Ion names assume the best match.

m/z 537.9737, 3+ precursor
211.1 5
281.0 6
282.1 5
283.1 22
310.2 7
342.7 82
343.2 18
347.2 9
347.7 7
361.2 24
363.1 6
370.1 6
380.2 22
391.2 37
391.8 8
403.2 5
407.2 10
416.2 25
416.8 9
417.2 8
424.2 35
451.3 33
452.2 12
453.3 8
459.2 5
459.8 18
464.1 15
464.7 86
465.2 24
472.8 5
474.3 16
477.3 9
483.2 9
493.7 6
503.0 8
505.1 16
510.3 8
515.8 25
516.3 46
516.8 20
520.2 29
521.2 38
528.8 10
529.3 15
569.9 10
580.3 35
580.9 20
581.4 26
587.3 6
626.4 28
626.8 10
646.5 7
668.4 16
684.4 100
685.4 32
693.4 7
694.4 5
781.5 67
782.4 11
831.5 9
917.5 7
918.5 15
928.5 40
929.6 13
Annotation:
y3	361.2
y4	474.3
y5	587.3
y6	684.4
y6(2+)	342.7
y7	831.5
y7(2+)	416.2
y8(2+)	472.8
b3	668.4
b4	781.5
b5	928.5
b5(2+)	464.7
b7(2+)	569.9
b8(2+)	626.4
y6+i	685.4
b4+i	782.4
b5+i	929.6
Proposed sequence: [TMTpro]-AYELFPILGER - 99%
PTMs: a TMTpro tag on the N-terminus | Formula: C70[13C]7H119N15[15N]2O20 | Theoretical neutral mass: 1610.8993 Da | Mass error: -0.0 ppm | Explained intensity: 44% | Backbone bonds with an ion: 6 of 10 | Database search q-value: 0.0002 | Protein match: Branched-chain amino acid transport ATP-binding protein LivF (KY5_1968, A0A291Q651) | Residues the ladder does not order: A1-E3, G9-R11

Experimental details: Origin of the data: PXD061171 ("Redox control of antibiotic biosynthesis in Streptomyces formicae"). Taxonomy: Streptomyces formicae. Sample conditions: material: whole-cell biomass; medium: SFM agar; time: 5 days growth. The protease here was trypsin. Tandem mass spectra were obtained on Orbitrap Eclipse by means of CID fragmentation. Fragments were measured at unit resolution, so match them within 0.5 m/z.